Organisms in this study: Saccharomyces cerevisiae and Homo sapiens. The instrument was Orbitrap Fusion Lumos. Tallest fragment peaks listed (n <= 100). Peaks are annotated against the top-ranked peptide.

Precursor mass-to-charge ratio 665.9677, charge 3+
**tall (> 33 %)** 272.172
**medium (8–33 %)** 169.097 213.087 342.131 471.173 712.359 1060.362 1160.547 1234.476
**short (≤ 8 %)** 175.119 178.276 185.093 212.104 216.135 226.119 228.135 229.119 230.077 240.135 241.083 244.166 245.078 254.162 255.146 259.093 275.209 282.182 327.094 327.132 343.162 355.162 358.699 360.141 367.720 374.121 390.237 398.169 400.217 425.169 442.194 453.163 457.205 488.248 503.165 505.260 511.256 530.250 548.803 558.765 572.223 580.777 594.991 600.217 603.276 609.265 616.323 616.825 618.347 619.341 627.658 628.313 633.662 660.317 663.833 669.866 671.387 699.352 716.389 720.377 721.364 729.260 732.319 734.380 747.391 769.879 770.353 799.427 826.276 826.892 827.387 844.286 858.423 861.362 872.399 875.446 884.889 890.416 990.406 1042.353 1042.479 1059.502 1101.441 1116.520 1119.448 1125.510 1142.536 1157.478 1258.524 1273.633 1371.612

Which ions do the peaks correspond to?
- 275.209: y2
- 390.237: y3
- 505.260: y4
- 618.347: y5
- 747.391: y6
- 875.446: y7
- 1157.478: y9
- 1258.524: y10
- 1371.612: y11
- 770.353: y13++
- 884.889: y15++
- 228.135: b3
- 343.162: b4
- 457.205: b5
- 858.423: y7-NH3
- 1059.502: y9-H3PO4
- 530.250: y9-H3PO4++
- 1160.547: y10-H3PO4
- 580.777: y10-H3PO4++
- 1273.633: y11-H3PO4
- 720.377: b8-H2O
- 619.341: y5 13C

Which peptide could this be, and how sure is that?
GGIDNPAITS[Phospho]DQELDDKK (confidence 0.98)